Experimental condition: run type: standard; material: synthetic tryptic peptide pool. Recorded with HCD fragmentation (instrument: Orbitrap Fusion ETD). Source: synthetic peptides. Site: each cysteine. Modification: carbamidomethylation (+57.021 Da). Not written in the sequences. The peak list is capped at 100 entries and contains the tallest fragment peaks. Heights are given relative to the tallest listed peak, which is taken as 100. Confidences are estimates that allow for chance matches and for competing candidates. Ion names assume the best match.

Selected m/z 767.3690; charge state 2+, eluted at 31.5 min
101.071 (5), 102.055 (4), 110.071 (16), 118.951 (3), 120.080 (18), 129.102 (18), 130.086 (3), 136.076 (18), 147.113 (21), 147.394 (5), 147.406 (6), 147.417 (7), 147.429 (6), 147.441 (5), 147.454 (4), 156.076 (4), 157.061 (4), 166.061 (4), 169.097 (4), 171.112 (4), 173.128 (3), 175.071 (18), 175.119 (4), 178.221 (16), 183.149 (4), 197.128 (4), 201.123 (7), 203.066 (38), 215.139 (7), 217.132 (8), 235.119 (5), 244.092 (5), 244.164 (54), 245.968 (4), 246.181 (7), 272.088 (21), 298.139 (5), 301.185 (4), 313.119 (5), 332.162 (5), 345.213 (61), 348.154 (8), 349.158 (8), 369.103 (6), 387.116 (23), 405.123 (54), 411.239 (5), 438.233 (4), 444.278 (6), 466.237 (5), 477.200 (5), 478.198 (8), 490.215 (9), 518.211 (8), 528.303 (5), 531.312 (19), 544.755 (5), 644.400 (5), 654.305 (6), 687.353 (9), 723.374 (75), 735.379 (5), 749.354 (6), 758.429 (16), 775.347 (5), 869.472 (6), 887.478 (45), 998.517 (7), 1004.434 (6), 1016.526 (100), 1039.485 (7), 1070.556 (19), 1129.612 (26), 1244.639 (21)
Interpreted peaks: immonium E = 102.06, y1-H2O = 129.10, y1-NH3 = 130.09, y1 = 147.11, LS-CO internal = 173.13, a2 = 175.07, LS internal = 201.12, b2 = 203.07, EN internal = 244.09, y2 = 244.16, b3-H2O = 272.09, y3 = 345.21, b4-H2O = 387.12, b4 = 405.12, y4 = 444.28, a5 = 490.22, b5 = 518.21, y5 = 531.31, y6 = 644.40, y7 = 758.43, y8-H2O = 869.47, y8 = 887.48, y9-H2O = 998.52, y9 = 1016.53, y10 = 1129.61, y11 = 1244.64
Sequence: DSSDIEENLSVTPK
Assignment confidence: almost certain
Modified residues: none
Molecular formula: C63H104N16O28
Calculated monoisotopic mass: 1532.7206 Da
Precursor error: +1.9 ppm
Intensity explained: 61%
Cleavages seen: 12 of 13
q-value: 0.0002
Cleavage: one end was not made by the enzyme
Stretches of unproven order: D1-S2